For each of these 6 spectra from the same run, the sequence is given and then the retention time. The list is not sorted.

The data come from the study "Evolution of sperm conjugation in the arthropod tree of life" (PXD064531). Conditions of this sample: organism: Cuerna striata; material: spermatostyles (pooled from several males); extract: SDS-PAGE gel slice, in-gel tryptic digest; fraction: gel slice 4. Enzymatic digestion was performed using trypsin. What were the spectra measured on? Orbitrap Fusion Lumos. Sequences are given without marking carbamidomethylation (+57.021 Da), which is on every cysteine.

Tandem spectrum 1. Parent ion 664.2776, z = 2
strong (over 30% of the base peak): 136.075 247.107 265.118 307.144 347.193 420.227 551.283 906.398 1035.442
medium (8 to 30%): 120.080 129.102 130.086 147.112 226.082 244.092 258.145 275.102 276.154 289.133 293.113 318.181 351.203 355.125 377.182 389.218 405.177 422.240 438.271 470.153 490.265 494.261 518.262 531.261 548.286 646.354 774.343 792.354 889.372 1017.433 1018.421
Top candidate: EYENEDQLCK
Certainty: 0.99
Labelled peaks: {"a2+": 265.118, "y2+": 307.144, "y7+": 906.398, "imm. Y": 136.075, "y8+": 1035.442, "y3+": 420.227, "y1+": 147.112, "y4-NH3+": 531.261, "y6+": 792.354, "internal EN": 244.092, "y4+": 548.286, "b2-H2O+": 275.102, "y1-H2O+": 129.102, "y6-H2O+": 774.343, "y8-H2O+": 1017.433, "internal EN-H2O": 226.082, "b2+": 293.113, "y8-NH3+": 1018.421, "y7-NH3+": 889.372, "y2-H2O+": 289.133, "y1-NH3+": 130.086}
Elution time: 39.8 minutes

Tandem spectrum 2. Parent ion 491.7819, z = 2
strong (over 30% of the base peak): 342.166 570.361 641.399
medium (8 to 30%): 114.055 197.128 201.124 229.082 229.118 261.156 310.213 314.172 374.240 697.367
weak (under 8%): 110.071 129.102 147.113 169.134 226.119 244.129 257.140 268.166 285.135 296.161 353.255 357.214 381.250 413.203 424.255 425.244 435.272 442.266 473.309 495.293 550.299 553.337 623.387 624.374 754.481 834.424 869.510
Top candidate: (+42.01)-ADLAPVLNK
Certainty: 0.99
Labelled peaks: {"y5+": 570.361, "y6+": 641.399, "b3+": 342.166, "y3+": 374.240, "a3+": 314.172, "y2+": 261.156, "b2+": 229.082, "internal PV": 197.128, "internal DL-CO": 201.124, "b1+": 114.055, "internal DL": 229.118, "internal PVL": 310.213, "internal PV-CO": 169.134, "internal PVLN": 424.255, "y1-H2O+": 129.102, "internal APV": 268.166, "y7+": 754.481, "y5-NH3+": 553.337, "y4+": 473.309, "y8+": 869.510, "internal LAPV": 381.250, "y1+": 147.113, "y2-NH3+": 244.129, "b4+": 413.203, "y6-NH3+": 624.374, "y3-NH3+": 357.214}
Elution time: 83.4 minutes

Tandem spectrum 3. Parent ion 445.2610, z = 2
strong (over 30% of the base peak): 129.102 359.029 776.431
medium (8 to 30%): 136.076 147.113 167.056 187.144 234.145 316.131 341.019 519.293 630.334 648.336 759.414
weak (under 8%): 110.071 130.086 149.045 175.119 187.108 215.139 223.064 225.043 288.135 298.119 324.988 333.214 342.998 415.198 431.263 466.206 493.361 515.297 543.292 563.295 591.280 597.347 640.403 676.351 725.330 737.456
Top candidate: IKEWVSK
Certainty: 0.99
Labelled peaks: {"y1-H2O+": 129.102, "y6+": 776.431, "y5+": 648.336, "y2+": 234.145, "y1+": 147.113, "y4+": 519.293, "y3+": 333.214, "y1-NH3+": 130.086, "internal KEWV": 543.292, "internal EWV": 415.198}
Elution time: 35.9 minutes

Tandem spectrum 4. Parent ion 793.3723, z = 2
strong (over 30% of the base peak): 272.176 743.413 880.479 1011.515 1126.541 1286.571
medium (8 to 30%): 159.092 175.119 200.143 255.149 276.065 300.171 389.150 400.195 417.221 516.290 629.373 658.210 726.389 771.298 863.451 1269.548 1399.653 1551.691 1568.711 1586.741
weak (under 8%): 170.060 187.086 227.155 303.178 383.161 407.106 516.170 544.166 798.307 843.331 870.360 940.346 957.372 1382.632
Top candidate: WLCDMHNLVNQR
Certainty: 0.99
Labelled peaks: {"y10+": 1286.571, "y7+": 880.479, "y6+": 743.413, "y8+": 1011.515, "a2+": 272.176, "y9+": 1126.541, "y5+": 629.373, "y11+": 1399.653, "y4+": 516.290, "y3+": 417.221, "y10-NH3+": 1269.548, "imm. W": 159.092, "y1+": 175.119, "b2+": 300.171, "y6-NH3+": 726.389, "y7-NH3+": 863.451, "internal CD": 276.065, "y3-NH3+": 400.195, "internal LCD": 389.150, "b7-NH3+": 940.346, "y2+": 303.178, "b6+": 843.331, "b7+": 957.372, "internal CDM": 407.106, "internal CDMH": 544.166, "y11-NH3+": 1382.632}
Elution time: 70.6 minutes

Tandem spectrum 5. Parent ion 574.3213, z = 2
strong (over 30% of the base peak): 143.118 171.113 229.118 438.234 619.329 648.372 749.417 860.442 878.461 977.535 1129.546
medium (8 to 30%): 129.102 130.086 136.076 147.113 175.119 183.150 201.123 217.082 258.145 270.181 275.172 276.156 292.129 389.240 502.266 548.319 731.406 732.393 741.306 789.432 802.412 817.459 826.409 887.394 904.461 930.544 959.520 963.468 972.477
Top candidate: AVVETPIYQK
Certainty: 0.99
Labelled peaks: {"y5+": 648.372, "a2+": 143.118, "y6+": 749.417, "y8+": 977.535, "b2+": 171.113, "y3+": 438.234, "y7+": 878.461, "internal VE": 229.118, "y1+": 147.113, "y2-NH3+": 258.145, "y1-H2O+": 129.102, "internal VE-CO": 201.123, "y8-H2O+": 959.520, "internal YQ": 292.129, "y1-NH3+": 130.086, "y2+": 275.172, "internal PIYQ": 502.266, "imm. Y": 136.076, "b3+": 270.181, "y6-H2O+": 731.406, "y6-NH3+": 732.393}
Elution time: 54.2 minutes

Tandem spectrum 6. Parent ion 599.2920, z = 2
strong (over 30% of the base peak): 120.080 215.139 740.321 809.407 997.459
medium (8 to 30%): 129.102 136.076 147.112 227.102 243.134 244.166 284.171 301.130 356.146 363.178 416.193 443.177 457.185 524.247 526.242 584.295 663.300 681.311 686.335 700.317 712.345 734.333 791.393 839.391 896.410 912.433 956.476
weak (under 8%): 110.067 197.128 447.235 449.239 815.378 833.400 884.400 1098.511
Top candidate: VTTGVSEYEGR
Certainty: 0.99
Labelled peaks: {"y6+": 740.321, "y9+": 997.459, "y8+": 896.410, "imm. Y": 136.076, "y4+": 524.247, "y7+": 839.391, "y10+": 1098.511}
Another precursor seems to contribute: KEPEESPSPESPEEPK [z=3] - y1+ 147.112, y2+ 244.166, y6+ 686.335, b6+ 700.317, y7+ 815.378, b8+ 884.400, y8+ 912.433
Elution time: 42.1 minutes